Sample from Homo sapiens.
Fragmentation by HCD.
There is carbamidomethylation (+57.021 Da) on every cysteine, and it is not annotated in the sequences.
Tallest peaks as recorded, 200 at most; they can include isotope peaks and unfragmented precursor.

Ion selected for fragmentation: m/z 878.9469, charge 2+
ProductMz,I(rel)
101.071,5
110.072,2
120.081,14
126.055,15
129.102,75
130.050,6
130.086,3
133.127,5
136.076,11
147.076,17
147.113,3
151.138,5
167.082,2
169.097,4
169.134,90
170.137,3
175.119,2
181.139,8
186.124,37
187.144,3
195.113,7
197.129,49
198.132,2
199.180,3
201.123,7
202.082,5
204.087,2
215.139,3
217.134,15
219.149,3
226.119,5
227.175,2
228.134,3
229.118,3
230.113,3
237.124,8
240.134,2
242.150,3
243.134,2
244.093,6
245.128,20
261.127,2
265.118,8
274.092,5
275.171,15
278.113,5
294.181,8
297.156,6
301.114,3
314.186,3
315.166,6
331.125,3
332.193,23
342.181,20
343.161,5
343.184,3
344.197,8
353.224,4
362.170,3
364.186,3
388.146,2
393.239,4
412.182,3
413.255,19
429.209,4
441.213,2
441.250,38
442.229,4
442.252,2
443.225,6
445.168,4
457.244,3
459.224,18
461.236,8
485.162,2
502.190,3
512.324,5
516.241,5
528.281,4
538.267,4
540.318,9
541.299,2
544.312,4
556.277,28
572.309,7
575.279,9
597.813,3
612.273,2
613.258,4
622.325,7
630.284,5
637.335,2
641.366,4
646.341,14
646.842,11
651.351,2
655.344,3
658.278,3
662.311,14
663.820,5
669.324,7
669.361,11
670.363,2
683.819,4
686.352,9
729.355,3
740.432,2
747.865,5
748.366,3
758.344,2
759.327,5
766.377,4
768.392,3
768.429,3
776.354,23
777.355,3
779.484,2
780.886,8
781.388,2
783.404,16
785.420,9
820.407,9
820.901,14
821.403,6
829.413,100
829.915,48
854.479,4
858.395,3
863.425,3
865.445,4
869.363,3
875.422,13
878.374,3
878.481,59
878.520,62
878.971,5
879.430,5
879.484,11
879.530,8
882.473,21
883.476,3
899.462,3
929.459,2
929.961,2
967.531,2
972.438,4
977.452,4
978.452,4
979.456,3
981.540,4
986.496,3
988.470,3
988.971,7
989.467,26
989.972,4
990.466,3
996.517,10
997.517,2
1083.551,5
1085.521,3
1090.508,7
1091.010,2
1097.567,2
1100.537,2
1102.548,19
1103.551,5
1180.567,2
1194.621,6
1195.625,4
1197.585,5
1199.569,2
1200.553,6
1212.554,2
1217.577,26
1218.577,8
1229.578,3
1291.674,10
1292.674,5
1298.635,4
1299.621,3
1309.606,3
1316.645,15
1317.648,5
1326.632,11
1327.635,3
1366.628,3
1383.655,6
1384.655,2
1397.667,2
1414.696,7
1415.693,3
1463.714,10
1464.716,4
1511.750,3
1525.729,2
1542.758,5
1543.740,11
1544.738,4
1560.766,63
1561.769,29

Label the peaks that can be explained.
147.076 [y1 +Q]; 275.171 [y2 +K]; 332.193 [y3 +G]; 461.236 [y4 +E]; 575.279 [y5 +N]; 662.311 [y6 +S]; 776.354 [y7 +N]; 875.422 [y8 +V]; 989.467 [y9 +N]; 1102.548 [y10 +L]; 1217.577 [y11 +D]; 1316.645 [y12 +V]; 1463.714 [y13 +F]; 1560.766 [y14 +P]; 780.886 [y14++]; 829.413 [y15++ +P]; 197.129 [b2 +VP]; 294.181 [b3 +P]; 441.250 [b4 +F]; 540.318 [b5 +V]; 655.344 [b6 +D]; 768.429 [b7 +L]; 882.473 [b8 +N]; 981.540 [b9 +V]; 130.050 [y1-NH3]; 315.166 [y3-NH3]; 443.225 [y4-H2O]; 758.344 [y7-H2O]; 759.327 [y7-NH3]; 858.395 [y8-NH3]; 429.209 [y8-H2O++]; 972.438 [y9-NH3]; 1085.521 [y10-NH3]; 1199.569 [y11-H2O]; 1200.553 [y11-NH3]; 1298.635 [y12-H2O]; 1299.621 [y12-NH3]; 1542.758 [y14-H2O]; 1543.740 [y14-NH3]; 820.407 [y15-H2O++]; 820.901 [y15-NH3++]; 637.335 [b6-H2O]; 865.445 [b8-NH3]; 169.134 [a2]; 413.255 [a4]; 512.324 [a5]; 740.432 [a7]; 854.479 [a8]; 186.124 [int GK]; 195.113 [int PP]; 201.123 [int DL-CO]; 202.082 [int NS]; 217.134 [int PF-CO]; 228.134 [int LN]; 229.118 [int DL]; 244.093 [int NE]; 245.128 [int PF]; 301.114 [int NEG]; 331.125 [int SNE]; 342.181 [int PPF]; 343.161 [int DLN]; 344.197 [int PFV]; 362.170 [int FVD]; 388.146 [int SNEG]; 442.229 [int VDLN]; 445.168 [int NSNE]; 459.224 [int PFVD]; 556.277 [int PPFVD]; 572.309 [int PFVDL]; 669.361 [int PPFVDL]; 686.352 [int PFVDLN]; 101.071 [immonium Q]; 120.081 [immonium F]; 170.137 [a2 M+1]; 198.132 [b2 M+1]; 343.184 [int PPF M+1]; 442.252 [b4 M+1]; 670.363 [int PPFVDL M+1]; 777.355 [y7 M+1]; 781.388 [y14++ M+1]; 821.403 [y15-NH3++ M+1]; 829.915 [y15++ M+1]; 883.476 [b8 M+1]; 990.466 [y9 M+1]; 1103.551 [y10 M+1]; 1218.577 [y11 M+1]; 1317.648 [y12 M+1]; 1464.716 [y13 M+1]; 1544.738 [y14-NH3 M+1]; 1561.769 [y14 M+1]

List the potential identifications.
VPPFVDLNVNSNEGKQ [firm, 99%]

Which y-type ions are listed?
y1, y2, y3, y4, y5, y6, y7, y8, y9, y10, y11, y12, y13, y14 and y15.

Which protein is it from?
ATP-dependent RNA helicase DDX18 (DDX18, Q9NVP1), residues 617 to 632.

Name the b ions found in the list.
b2, b3, b4, b5, b6, b7, b8 and b9.